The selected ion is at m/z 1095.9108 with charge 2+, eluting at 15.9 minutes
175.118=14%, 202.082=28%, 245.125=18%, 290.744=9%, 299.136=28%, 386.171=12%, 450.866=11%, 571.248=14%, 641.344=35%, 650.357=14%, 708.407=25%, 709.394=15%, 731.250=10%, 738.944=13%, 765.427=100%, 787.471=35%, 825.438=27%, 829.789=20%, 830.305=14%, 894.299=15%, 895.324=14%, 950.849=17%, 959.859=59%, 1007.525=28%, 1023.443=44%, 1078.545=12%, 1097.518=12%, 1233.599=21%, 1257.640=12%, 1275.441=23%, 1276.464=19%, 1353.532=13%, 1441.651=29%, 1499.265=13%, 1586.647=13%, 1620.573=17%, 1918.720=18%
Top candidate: SGGAP[Oxidation]GGASEESNEDDDSHDEL
ID confidence: 40%
Alternative assignments: nothing close
Neutral mass: 2189.807 Da
Peak labels:
175.118=14% [none], 202.082=28% [b3], 245.125=18% [none], 290.744=9% [none], 299.136=28% [internal GGAP[Oxidation]], 386.171=12% [b5], 450.866=11% [none], 571.248=14% [b8], 641.344=35% [none], 650.357=14% [none], 708.407=25% [none], 709.394=15% [none], 731.250=10% [none], 738.944=13% [none], 765.427=100% [none], 787.471=35% [none], 825.438=27% [none], 829.789=20% [none], 830.305=14% [y7], 894.299=15% [none], 895.324=14% [none], 950.849=17% [y18-H2O++], 959.859=59% [y18++], 1007.525=28% [none], 1023.443=44% [none], 1078.545=12% [none], 1097.518=12% [none], 1233.599=21% [none], 1257.640=12% [none], 1275.441=23% [y11], 1276.464=19% [none], 1353.532=13% [none], 1441.651=29% [none], 1499.265=13% [none], 1586.647=13% [none], 1620.573=17% [y14], 1918.720=18% [y18]

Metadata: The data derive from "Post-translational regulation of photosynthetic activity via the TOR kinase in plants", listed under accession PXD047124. Species of origin: Nicotiana benthamiana. Sample details: material: leaf; treatment: biotin labelling; time: 30 min; extract: streptavidin enrichment of biotinylated proteins. The enzyme used for digestion was trypsin. Recorded with HCD fragmentation (instrument: Q Exactive).